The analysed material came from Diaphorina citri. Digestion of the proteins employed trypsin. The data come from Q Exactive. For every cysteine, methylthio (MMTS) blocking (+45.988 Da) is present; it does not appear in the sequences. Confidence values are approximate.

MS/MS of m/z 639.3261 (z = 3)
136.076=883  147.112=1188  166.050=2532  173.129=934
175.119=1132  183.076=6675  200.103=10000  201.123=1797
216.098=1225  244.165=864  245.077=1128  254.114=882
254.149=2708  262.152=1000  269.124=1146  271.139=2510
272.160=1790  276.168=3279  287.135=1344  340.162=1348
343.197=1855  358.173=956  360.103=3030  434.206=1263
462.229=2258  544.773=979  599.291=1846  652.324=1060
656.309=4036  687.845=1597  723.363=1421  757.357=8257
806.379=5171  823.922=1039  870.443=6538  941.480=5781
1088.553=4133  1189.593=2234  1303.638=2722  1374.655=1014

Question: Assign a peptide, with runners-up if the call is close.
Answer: AQASLAANTFAITGHGETR, probability 0.99

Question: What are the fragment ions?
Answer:
175.119,y1
276.168,y2
462.229,y4
599.291,y5
656.309,y6
757.357,y7
870.443,y8
941.480,y9
1088.553,y10
544.773,y10^2
1189.593,y11
1303.638,y12
652.324,y12^2
1374.655,y13
687.845,y13^2
723.363,y14^2
200.103,b2
271.139,b3
358.173,b4
183.076,b2-17
254.114,b3-17
340.162,b4-18
173.129,SL-28 internal
201.123,SL internal
216.098,NT internal
254.149,ASL-18 internal
269.124,QAS-18 internal
272.160,ASL internal
287.135,QAS internal
343.197,ASLA internal
434.206,ANTF internal

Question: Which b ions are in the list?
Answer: b2, b3 and b4.